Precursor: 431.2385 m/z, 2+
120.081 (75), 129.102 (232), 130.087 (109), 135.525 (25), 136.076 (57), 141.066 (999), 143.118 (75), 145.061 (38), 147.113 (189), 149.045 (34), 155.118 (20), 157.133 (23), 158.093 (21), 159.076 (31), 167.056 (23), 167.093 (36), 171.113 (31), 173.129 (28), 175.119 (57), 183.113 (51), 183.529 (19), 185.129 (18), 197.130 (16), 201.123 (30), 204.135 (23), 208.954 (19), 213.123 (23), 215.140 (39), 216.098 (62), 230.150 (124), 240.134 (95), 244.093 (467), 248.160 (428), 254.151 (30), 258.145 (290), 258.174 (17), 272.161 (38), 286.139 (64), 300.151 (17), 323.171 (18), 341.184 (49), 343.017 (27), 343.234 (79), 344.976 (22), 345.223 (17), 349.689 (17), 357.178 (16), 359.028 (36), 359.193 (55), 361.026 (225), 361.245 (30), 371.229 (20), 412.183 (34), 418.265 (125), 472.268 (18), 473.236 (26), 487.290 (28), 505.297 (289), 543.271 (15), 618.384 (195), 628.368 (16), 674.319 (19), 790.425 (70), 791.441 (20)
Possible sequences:
1. AD(cam)LSGITK (likely, 65%)
2. (cam)-ADLSGITK (unlikely, 25%)
These differ only in where the modification sits.
From protein: Alpha-1-antiproteinase (SERPINA1, P34955)
Residues: 338-345
Protein's organism: Bos taurus
Assignments for the first candidate:
mz,ion
129.102,y1-H2O
130.087,y1-NH3
143.118,int GI-CO
145.061,int SG
147.113,y1
171.113,int GI
197.130,int IT-H2O
201.123,y4-NH3++
215.140,int IT
216.098,a2
230.150,y2-H2O
240.134,int LSG-H2O
244.093,b2
248.160,y2
254.151,int GIT-H2O
258.145,int LSG
272.161,int GIT
286.139,int D(cam)L
343.234,y3-H2O
357.178,b3
359.193,int SGIT
361.245,y3
371.229,int LSGI
418.265,y4
487.290,y5-H2O
505.297,y5
618.384,y6
790.425,y7

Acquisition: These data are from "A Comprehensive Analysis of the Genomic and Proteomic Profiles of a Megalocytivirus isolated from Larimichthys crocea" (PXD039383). Derived from Megalocytivirus sp. Experimental condition: strain: FD201807; material: supernatant of virus-infected cells; genome: OQ475017. The peptides result from digestion with trypsin. How were the spectra acquired? On Q Exactive HF, using HCD.